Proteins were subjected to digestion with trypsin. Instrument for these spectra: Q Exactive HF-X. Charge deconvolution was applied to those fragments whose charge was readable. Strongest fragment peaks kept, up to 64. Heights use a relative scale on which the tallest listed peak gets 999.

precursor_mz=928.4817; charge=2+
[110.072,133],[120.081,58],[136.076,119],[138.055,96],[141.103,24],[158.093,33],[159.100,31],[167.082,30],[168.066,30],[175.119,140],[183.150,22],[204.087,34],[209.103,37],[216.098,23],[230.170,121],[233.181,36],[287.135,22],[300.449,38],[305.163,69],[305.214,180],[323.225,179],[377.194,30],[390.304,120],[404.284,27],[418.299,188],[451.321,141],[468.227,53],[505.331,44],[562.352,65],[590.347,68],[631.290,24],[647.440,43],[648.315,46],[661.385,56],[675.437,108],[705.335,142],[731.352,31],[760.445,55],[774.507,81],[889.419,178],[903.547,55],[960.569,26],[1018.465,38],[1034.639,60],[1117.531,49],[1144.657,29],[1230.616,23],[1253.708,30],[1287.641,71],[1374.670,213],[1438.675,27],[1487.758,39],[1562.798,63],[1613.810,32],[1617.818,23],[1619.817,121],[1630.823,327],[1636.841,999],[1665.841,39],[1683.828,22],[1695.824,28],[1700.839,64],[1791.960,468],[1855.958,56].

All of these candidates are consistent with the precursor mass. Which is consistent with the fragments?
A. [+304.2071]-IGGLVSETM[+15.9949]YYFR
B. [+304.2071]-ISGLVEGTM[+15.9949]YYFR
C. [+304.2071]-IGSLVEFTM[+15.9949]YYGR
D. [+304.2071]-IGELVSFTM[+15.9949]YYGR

B
The b and y ions that match come to 5 for A, 10 for B, 7 for C and 4 for D.

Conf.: 99%
Fragment assignments: 1374.670 = y(12)-64; 418.299 = b(1); 305.214 = cleaved tag; 889.419 = y(7)-64; 175.119 = y(1); 390.304 = a(1); 136.076 = Imm-Y; 675.437 = b(4); 774.507 = b(5); 1287.641 = y(11)-64; 305.163 = y(2)-17; 562.352 = b(3); 120.081 = Imm-F; 1855.958 = parent; 903.547 = b(6); 468.227 = y(3)-17; 1117.531 = y(9)-64; 648.315 = y(4); 505.331 = b(2); 647.440 = a(4); 1018.465 = y(8)-64; 158.093 = y(1)-17; 731.352 = y(5)-64; 1144.657 = b(9)-64; 1438.675 = y(12); 960.569 = b(7); 631.290 = y(4)-17; 1230.616 = y(10)-64